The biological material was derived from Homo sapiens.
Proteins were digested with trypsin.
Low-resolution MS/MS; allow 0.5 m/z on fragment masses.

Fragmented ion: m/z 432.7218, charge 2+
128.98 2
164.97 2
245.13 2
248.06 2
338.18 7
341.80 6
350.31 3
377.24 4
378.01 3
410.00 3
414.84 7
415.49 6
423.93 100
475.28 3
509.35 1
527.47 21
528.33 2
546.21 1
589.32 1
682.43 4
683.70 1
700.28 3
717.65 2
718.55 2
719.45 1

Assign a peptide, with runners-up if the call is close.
{"FW[Trp->Kynurenin]HAATK": "90%"}

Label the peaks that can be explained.
338.18: b2+
350.31: y6-H2O++
423.93: precursor-H2O++
475.28: b3+
527.47: y5+
718.55: b6+

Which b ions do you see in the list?
b2, b3 and b6.